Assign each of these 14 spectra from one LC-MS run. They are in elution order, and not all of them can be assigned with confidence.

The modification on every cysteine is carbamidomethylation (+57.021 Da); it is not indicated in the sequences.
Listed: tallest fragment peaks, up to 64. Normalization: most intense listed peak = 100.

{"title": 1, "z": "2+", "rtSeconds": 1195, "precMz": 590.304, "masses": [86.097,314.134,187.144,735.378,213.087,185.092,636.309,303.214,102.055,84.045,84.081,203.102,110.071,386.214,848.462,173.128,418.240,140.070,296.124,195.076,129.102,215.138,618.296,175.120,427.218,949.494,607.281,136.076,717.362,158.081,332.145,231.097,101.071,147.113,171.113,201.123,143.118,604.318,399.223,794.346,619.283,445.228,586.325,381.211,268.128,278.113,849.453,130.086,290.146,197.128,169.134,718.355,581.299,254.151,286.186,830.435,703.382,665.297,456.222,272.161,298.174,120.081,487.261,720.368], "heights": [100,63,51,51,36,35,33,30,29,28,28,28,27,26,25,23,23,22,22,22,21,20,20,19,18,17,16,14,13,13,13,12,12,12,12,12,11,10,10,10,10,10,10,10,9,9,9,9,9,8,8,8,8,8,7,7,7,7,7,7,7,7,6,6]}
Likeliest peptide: ETTIVW[Dioxidation]DRK
Match probability: 90%
Molecular formula: C51H82N14O18
Calculated monoisotopic mass: 1178.5932 Da
Backbone bonds with an ion: 7 of 8
Organism: Pseudoramibacter alactolyticus
Order not fixed by the main ion series: E1-T2
Annotated peaks:
Imm-L/I 86.097
b3-H2O 314.134
internal TI-CO 187.144
y5 735.378
b2-H2O 213.087
y4 636.309
y2 303.214
a1 102.055
Imm-E-H2O 84.045
Imm-K-NH3 84.081
a2 203.102
y6 848.462
y3 418.240
y1-H2O 129.102
internal TI 215.138
y4-H2O 618.296
b4-H2O 427.218
y5-H2O 717.362
b3 332.145
b2 231.097
y1 147.113
y4-NH3 619.283
b4 445.228
y1-NH3 130.086
internal TI-H2O 197.128
y5-NH3 718.355
parent-H2O²⁺ 581.299
y2-NH3 286.186

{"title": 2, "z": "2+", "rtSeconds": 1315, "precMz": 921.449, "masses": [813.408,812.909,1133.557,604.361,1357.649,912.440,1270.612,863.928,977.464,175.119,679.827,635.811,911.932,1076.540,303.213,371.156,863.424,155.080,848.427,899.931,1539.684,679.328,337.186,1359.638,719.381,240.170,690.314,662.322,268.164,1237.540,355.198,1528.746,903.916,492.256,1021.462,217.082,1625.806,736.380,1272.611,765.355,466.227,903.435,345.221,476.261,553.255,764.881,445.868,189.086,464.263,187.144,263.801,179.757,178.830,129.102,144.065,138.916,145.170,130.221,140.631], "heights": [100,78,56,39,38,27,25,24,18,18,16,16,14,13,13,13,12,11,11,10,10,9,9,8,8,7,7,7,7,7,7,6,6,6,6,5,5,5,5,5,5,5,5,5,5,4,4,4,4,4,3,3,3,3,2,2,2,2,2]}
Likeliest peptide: DTPGLSHGVEEDKMGIR at M+1
Match probability: 99%
Molecular formula: C76H125N23O28S
Calculated monoisotopic mass: 1839.8785 Da
Backbone bonds with an ion: 14 of 16
Organism: Pseudoramibacter alactolyticus
Order not fixed by the main ion series: P3-G4, G15-I16
Annotated peaks:
y15²⁺ iso1 813.408
y15²⁺ 812.909
y10 1133.557
y5 604.361
y12 1357.649
parent-NH3²⁺ 912.440
y11 1270.612
y16²⁺ iso1 863.928
y8 977.464
y1 175.119
y12²⁺ iso1 679.827
y11²⁺ 635.811
parent-H2O²⁺ 911.932
y9 1076.540
b4 371.156
y16²⁺ 863.424
internal PG 155.080
y7 848.427
y12²⁺ 679.328
y6 719.381
b7-H2O 690.314
internal PGL 268.164
b12 1237.540
internal PGLS 355.198
internal PGLSH 492.256
b2 217.082
b8 765.355
b5-H2O 466.227
y3 345.221
y4 476.261
b6-H2O 553.255
a2 189.086

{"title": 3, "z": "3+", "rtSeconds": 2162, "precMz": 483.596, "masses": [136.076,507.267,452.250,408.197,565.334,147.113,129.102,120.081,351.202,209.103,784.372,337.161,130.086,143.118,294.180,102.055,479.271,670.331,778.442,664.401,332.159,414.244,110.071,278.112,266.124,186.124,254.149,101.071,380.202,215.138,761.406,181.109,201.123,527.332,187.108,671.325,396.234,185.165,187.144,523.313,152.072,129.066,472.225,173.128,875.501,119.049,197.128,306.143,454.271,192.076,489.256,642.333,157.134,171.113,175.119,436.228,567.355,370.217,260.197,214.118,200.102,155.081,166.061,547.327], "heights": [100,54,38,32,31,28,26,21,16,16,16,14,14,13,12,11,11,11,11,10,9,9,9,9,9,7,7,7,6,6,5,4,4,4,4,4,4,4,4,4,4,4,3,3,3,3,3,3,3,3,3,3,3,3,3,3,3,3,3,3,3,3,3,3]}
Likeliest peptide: AHGAAVYNVLTGFK at M+1
Match probability: 99%
Molecular formula: C67H102N18O18
Calculated monoisotopic mass: 1446.7619 Da
Backbone bonds with an ion: 12 of 13
Organism: Pseudoramibacter alactolyticus
Order not fixed by the main ion series: A1-H2
Annotated peaks:
Imm-Y 136.076
b6 507.267
y4 452.250
b5 408.197
y5 565.334
y1 147.113
y1-H2O 129.102
Imm-F 120.081
y3 351.202
b2 209.103
b8 784.372
b4 337.161
y1-NH3 130.086
internal AV-CO 143.118
y2 294.180
a6 479.271
b7 670.331
y7 778.442
y6 664.401
Imm-H 110.071
internal YN 278.112
b3 266.124
internal NV-CO 186.124
internal GA-CO 101.071
a5 380.202
internal LT 215.138
a2 181.109
internal LT-CO 187.144
internal GA 129.066
internal LT-H2O 197.128
internal TGF 306.143
b6-H2O 489.256
b13-H2O²⁺ 642.333
internal AV 171.113
internal NV 214.118
internal GAA 200.102
y5-H2O 547.327

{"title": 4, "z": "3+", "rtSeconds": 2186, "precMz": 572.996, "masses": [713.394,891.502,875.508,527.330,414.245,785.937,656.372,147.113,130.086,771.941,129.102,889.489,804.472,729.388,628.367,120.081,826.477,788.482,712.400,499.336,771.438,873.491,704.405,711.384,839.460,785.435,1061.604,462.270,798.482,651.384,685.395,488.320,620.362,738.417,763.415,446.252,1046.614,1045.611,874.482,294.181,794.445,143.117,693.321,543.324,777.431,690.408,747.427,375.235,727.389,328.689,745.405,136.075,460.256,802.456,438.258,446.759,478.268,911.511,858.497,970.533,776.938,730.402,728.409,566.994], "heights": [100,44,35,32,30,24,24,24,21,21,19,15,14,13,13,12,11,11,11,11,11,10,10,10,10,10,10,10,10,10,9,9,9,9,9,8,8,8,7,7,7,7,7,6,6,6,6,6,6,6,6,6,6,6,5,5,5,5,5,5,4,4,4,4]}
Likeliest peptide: RGVTLEGISGLRP[Oxidation]AFK
Match probability: 70%
Annotated peaks:
b7 713.394
y8 891.502
b5 527.330
b4 414.245
b15²⁺ 785.937
b6 656.372
y1 147.113
y1-NH3 130.086
y15-H2O²⁺ 771.941
y1-H2O 129.102
y7 804.472
Imm-F 120.081
b8 826.477
b14²⁺ 712.400
a5 499.336
y8-H2O 873.491
y10 1061.604
a8 798.482
a7 685.395
b12²⁺ 620.362
y8²⁺ 446.252
y8-NH3 874.482
y2 294.181
b15-NH3²⁺ 777.431
b6²⁺ 328.689
y4-H2O 460.256
y4 478.268
b10 970.533
b15-H2O²⁺ 776.938
parent-H2O³⁺ 566.994

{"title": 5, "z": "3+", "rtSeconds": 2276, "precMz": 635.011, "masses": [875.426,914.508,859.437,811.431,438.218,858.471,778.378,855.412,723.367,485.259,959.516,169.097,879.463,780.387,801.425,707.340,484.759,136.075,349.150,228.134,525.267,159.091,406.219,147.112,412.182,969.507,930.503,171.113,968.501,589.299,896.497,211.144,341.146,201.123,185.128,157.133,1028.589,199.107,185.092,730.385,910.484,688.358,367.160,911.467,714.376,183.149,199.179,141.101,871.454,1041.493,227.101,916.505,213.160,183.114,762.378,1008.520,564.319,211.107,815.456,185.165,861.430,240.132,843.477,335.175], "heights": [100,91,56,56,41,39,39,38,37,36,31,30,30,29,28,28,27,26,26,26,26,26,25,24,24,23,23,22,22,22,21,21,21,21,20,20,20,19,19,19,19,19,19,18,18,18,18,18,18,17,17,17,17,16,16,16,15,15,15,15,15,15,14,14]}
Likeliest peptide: KHYTSILAIPAGDAIM[Oxidation]GK at M+1
Match probability: 90%
Molecular formula: C85H140N22O25S
Calculated monoisotopic mass: 1901.0081 Da
Backbone bonds with an ion: 7 of 17
Organism: Pseudoramibacter alactolyticus
Order not fixed by the main ion series: K1-I6, G12-G17
Annotated peaks:
y9 875.426
b8 914.508
y9-CH4SO 811.431
y9²⁺ 438.218
y8 778.378
y7 707.340
Imm-Y 136.075
internal PAGDAI 525.267
y9-CH4SO²⁺ 406.219
y1 147.112
internal PAGDA 412.182
b8-H2O 896.497
internal PAGD 341.146
b6 730.385
y8-CH4SO 714.376
b7 843.477

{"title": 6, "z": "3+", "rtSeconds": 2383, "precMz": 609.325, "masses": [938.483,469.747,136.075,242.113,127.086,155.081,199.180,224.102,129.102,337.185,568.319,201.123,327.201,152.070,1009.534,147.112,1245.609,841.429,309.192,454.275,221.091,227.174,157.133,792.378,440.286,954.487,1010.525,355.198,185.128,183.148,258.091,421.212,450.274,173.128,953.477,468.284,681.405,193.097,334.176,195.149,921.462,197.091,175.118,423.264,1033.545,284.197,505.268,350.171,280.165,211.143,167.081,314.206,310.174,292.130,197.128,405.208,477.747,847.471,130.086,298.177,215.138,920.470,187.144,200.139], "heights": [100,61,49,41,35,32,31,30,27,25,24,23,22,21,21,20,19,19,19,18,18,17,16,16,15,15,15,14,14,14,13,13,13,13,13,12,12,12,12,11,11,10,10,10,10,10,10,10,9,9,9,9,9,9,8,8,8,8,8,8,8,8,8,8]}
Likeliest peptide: unidentified

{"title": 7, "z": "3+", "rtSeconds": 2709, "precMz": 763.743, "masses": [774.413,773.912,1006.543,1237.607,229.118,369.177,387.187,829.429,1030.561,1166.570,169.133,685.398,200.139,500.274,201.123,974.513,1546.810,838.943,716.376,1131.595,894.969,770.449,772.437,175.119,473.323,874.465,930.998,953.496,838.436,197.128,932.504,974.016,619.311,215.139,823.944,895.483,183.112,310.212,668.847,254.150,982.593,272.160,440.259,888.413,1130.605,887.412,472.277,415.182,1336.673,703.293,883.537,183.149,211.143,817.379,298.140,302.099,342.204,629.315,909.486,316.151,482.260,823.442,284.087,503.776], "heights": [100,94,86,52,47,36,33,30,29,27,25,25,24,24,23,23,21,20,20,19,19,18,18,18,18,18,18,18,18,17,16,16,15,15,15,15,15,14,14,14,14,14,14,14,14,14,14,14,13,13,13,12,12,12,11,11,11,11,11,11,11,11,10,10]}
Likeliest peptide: IDLSALEPLVACPHSPDAVKR at M+1
Match probability: 99%
Molecular formula: C100H166N28O31S
Calculated monoisotopic mass: 2287.1995 Da
Backbone bonds with an ion: 14 of 20
Organism: Pseudoramibacter alactolyticus
Order not fixed by the main ion series: I1-D2, S4-A5, P8-L9, P16-D17, A18-K20
Annotated peaks:
y14²⁺ iso1 774.413
y14²⁺ 773.912
y9 1006.543
y11 1237.607
b2 229.118
internal DLSA 387.187
y15-H2O²⁺ 829.429
y19²⁺ 1030.561
y10 1166.570
y6 685.398
b5 500.274
a2 201.123
y18²⁺ iso1 974.513
y14 1546.810
y15²⁺ iso1 838.943
y13-H2O²⁺ 716.376
y16²⁺ 894.969
y7 772.437
y1 175.119
y4 473.323
y15²⁺ 838.436
y18²⁺ 974.016
y11²⁺ 619.311
internal PLV 310.212
y12²⁺ 668.847
internal LSA-H2O 254.150
internal LSA 272.160
a5 472.277
y12 1336.673
internal PL-CO 183.149
internal PL 211.143
internal DLS-H2O 298.140
b3 342.204
y8 909.486
internal DLS 316.151
b5-H2O 482.260
y9²⁺ 503.776

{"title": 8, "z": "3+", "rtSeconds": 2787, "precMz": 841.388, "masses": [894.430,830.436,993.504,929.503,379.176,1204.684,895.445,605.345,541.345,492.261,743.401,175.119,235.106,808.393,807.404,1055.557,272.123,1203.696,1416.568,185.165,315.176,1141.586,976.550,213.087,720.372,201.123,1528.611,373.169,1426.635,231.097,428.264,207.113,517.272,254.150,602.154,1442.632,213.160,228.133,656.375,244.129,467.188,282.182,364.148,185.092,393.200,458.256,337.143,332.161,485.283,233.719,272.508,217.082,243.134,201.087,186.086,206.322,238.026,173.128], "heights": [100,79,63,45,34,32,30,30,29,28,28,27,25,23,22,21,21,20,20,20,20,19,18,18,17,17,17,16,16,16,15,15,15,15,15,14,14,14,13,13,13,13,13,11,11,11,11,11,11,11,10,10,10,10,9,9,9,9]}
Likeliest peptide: AAETESFGYNTDEIVSSDIIGM[Oxidation]R at M+1
Match probability: 90%
Molecular formula: C106H165N27O42S
Calculated monoisotopic mass: 2520.1326 Da
Backbone bonds with an ion: 10 of 22
Organism: Pseudoramibacter alactolyticus
Order not fixed by the main ion series: A1-E3, E5-I14, G21-M22
Annotated peaks:
y8 894.430
y8-CH4SO 830.436
y9 993.504
y9-CH4SO 929.503
y3 379.176
y5 605.345
y5-CH4SO 541.345
y4 492.261
y7-CH4SO 743.401
y1 175.119
y7 807.404
b3 272.123
y3-CH4SO 315.176
y6 720.372
b4 373.169
y4-CH4SO 428.264
y6-CH4SO 656.375
a3 244.129
internal ESF 364.148

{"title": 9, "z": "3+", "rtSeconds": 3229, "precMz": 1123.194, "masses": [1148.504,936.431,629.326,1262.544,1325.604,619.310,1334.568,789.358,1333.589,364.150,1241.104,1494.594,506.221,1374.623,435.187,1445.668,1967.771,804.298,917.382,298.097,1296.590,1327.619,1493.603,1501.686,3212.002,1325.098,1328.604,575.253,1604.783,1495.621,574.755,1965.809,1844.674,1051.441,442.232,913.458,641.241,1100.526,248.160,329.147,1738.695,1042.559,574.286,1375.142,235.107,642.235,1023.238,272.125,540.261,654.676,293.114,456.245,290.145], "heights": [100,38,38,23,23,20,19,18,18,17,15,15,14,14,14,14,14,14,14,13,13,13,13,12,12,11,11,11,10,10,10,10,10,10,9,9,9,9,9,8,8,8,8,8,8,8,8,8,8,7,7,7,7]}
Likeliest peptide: LAYEAAVGGVDIIKDDELCAN[Deamidated]PDFCPLEDR at M+1
Match probability: 90%
Molecular formula: C145H224N36O52S2
Calculated monoisotopic mass: 3365.5432 Da
Backbone bonds with an ion: 12 of 29
Organism: Pseudoramibacter alactolyticus
Order not fixed by the main ion series: L1-E4, G9-L18, A20-N21, P26-E28, D29-R30
Annotated peaks:
y9 1148.504
y7 936.431
y5 629.326
y23²⁺ iso1 1325.604
b6 619.310
y11 1334.568
y6 789.358
internal AYE 364.150
y12 1494.594
y24²⁺ 1374.623
internal AYEA 435.187
y26²⁺ 1445.668
y15-H2O²⁺ 917.382
y22²⁺ 1296.590
y27-NH3²⁺ 1501.686
y23²⁺ 1325.098
y9²⁺ iso1 575.253
y9²⁺ 574.755
y8 1051.441
internal GGVD 329.147
internal AY 235.107
internal EAA 272.125
internal YE 293.114
y2 290.145

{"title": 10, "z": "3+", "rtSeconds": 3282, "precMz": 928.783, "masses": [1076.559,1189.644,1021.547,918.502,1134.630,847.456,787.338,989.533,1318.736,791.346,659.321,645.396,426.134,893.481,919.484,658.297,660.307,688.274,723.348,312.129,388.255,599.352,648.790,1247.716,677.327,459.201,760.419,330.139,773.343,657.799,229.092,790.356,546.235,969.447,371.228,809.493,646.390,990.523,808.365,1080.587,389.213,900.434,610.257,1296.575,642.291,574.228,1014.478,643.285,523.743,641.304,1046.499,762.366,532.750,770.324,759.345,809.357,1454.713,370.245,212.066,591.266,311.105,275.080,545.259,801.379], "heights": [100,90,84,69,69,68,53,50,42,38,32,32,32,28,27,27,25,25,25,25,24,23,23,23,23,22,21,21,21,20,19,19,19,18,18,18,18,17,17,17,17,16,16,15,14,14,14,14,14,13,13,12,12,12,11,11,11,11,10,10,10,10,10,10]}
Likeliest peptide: NNTFSLMPASSACNVLSAASDGTVQIK at M+1
Match probability: 85%
Next best: NNTFSLMPASSACN[Deamidated]VLSAASDGTVQIK [5%]
Molecular formula: C116H191N33O42S2
Calculated monoisotopic mass: 2782.3266 Da
Backbone bonds with an ion: 12 of 26
Organism: Pseudoramibacter alactolyticus
Order not fixed by the main ion series: F4-L6, P8-V15, G22-V24, Q25-K27
Annotated peaks (top candidate):
y11 1076.559
y12 1189.644
y9 918.502
y8 847.456
y10 989.533
b7-NH3 791.346
b6-H2O 659.321
y6 645.396
b6-NH3 660.307
b3-H2O 312.129
y3 388.255
b6 677.327
b4-H2O 459.201
y7 760.419
b3 330.139
b2 229.092
b7-H2O 790.356
b5-H2O 546.235
y3-NH3 371.228
b7 808.365
internal PASSAC 574.228
y3-H2O 370.245
b2-NH3 212.066
internal CN 275.080

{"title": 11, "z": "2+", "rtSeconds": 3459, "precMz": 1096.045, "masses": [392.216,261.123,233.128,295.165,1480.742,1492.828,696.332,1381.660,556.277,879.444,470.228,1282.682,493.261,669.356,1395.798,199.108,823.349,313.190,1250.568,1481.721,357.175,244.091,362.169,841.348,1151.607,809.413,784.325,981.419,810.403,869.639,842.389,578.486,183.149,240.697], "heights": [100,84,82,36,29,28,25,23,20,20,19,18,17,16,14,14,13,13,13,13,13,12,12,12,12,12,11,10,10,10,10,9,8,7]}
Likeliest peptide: DAGIQALSALGGPCPSTTTPYI at M+1
Match probability: 90%
Molecular formula: C95H152N24O33S
Calculated monoisotopic mass: 2189.0674 Da
Backbone bonds with an ion: 10 of 21
Organism: Pseudoramibacter alactolyticus
Order not fixed by the main ion series: D1-G3, Q5-A6, S8-L10, G11-P13, P15-T18, Y21-I22
Annotated peaks:
y3 392.216
y2 295.165
b6 556.277
y8 879.444
y4 493.261
b7 669.356
y12 1250.568
b4 357.175
b3 244.091
internal TPY 362.169
b13 1151.607
b9-H2O 809.413
b9-NH3 810.403

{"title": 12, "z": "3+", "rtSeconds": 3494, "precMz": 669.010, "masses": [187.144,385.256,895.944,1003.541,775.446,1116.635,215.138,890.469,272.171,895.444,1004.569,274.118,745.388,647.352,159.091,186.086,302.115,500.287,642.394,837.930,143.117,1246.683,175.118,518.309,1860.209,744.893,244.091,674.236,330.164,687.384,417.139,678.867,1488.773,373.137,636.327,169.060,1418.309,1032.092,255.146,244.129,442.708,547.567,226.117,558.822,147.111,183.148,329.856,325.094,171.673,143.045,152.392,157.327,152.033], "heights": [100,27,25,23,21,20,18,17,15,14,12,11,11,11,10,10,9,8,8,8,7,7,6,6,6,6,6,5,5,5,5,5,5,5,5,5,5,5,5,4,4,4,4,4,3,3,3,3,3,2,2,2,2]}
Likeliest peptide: TLDWDQELLDKFDIPR at M+1
Match probability: 99%
Molecular formula: C91H138N22O29
Calculated monoisotopic mass: 2003.0000 Da
Backbone bonds with an ion: 13 of 15
Organism: Pseudoramibacter alactolyticus
Order not fixed by the main ion series: T1-L2, Q6-E7
Annotated peaks:
a2 187.144
y3 385.256
y14²⁺ iso1 895.944
y8 1003.541
y6 775.446
y9 1116.635
b2 215.138
y7 890.469
y2 272.171
y14²⁺ 895.444
internal DW-CO 274.118
y12²⁺ iso1 745.388
y5 647.352
Imm-W 159.091
internal DW 302.115
y4 500.287
y13²⁺ 837.930
y1 175.118
y12²⁺ 744.893
internal DQ 244.091
b3 330.164
y11²⁺ 687.384
internal DWD 417.139
y11-NH3²⁺ 678.867
y12 1488.773
internal DQE 373.137
y2-NH3 255.146
internal DK 244.129
y9²⁺ 558.822

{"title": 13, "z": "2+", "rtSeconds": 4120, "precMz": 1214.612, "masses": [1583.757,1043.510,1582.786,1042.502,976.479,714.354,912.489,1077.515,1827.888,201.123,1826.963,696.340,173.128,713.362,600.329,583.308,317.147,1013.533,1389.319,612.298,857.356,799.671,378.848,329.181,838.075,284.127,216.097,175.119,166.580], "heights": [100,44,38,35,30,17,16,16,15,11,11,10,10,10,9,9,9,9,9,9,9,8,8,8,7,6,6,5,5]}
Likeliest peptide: TNTLGIMIPN[Deamidated]ITDPFYTEMVR at M+1
Match probability: 85%
Molecular formula: C108H171N25O34S2
Calculated monoisotopic mass: 2426.1862 Da
Backbone bonds with an ion: 6 of 20
Organism: Pseudoramibacter alactolyticus
Order not fixed by the main ion series: T1-N2, L4-I6, M7-I8, P9-D13, P14-V20
Annotated peaks:
y13 1583.757
y8 iso1 1043.510
y8 1042.502
b7-NH3 714.354
y15 1827.888
b7-H2O 713.362
b6 600.329
b6-NH3 583.308
b3 317.147
internal NTL 329.181
b2 216.097
y1 175.119

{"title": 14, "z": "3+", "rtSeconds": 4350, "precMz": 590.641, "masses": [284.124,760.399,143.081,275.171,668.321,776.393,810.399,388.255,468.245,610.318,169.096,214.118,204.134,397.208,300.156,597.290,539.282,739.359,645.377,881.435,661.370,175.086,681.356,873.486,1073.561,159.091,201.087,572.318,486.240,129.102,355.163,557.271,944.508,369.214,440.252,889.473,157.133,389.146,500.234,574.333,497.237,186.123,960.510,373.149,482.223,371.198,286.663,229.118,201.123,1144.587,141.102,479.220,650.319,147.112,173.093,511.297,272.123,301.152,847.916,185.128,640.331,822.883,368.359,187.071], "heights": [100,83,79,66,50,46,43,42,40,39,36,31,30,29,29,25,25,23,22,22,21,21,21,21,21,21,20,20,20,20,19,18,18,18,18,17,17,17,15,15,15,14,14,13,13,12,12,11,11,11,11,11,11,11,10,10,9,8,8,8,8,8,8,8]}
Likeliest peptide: AAAPADLAEAIDAW[Oxidation]IAGK
Match probability: 30%
Annotated peaks:
internal PAD 284.124
b2 143.081
y3 275.171
y7 776.393
b9 810.399
y4 388.255
internal PADLA 468.245
b7 610.318
b3 214.118
y2 204.134
internal PADL 397.208
internal ADL 300.156
internal PADLAE 597.290
b10 881.435
y6 661.370
b8 681.356
Imm-W 159.091
y1-H2O 129.102
internal APAD 355.163
y8 889.473
internal DAW[Oxidation] 389.146
b6 497.237
a3 186.123
y9 960.510
b6-H2O 479.220
y1 147.112
internal AEA 272.123

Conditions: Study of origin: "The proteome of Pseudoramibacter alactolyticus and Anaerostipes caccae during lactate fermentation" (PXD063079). The study covers Anaerostipes caccae and Pseudoramibacter alactolyticus. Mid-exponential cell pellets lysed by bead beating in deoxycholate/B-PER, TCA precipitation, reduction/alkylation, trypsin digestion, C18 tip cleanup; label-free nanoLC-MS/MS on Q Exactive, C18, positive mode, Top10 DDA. The sample: material: cells; time: mid-exponential phase. The enzyme used for digestion was trypsin. Setup: Q Exactive, HCD.